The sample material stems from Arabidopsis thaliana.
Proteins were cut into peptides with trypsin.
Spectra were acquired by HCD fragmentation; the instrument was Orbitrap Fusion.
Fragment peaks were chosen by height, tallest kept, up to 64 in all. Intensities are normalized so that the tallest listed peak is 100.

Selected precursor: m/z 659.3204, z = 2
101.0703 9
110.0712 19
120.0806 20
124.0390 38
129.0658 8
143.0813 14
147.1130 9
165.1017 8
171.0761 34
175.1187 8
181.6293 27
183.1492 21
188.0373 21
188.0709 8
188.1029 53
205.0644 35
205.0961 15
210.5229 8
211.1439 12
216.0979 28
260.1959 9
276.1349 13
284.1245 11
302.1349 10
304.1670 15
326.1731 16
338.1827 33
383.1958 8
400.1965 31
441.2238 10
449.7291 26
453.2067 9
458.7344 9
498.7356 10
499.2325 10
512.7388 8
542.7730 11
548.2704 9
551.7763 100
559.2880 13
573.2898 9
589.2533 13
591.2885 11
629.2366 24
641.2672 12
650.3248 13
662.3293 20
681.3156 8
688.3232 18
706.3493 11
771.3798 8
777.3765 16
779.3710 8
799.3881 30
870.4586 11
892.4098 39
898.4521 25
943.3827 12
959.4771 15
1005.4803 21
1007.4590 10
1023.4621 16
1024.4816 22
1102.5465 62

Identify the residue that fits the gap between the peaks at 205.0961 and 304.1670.
The interval measures 99.0709 and matches valine (V), residue mass 99.0684.

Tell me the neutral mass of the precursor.
1316.626 Da, calculated as (m/z − 1.00728) × 2.

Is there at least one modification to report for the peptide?
No modifications to list.

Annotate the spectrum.
y1 +W (205.0961), y2 +V (304.1670), y3 +H (441.2238), y6 +GHA (706.3493), y7 +A (777.3765), y8 +D (892.4098), y9 +L (1005.4803), y10 +P (1102.5465), y10++ (551.7763), b2 +NT (216.0979), y10-H2O++ (542.7730), b10-H2O++ (498.7356), b10-NH3++ (499.2325), b11-H2O++ (548.2704), a2 (188.1029), prec-H2O++ (650.3248), int. PLD (326.1731), int. PLDAGH (591.2885), Imm-H (110.0712)

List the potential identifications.
NTPLDAGHAHVW (almost certain, 99%)

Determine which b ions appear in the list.
b2.

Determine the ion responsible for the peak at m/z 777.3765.
The ion y7 accounts for m/z 777.3765: the last 7 residues (AGHAHVW), charge 1+.

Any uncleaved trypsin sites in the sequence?
Count: 0.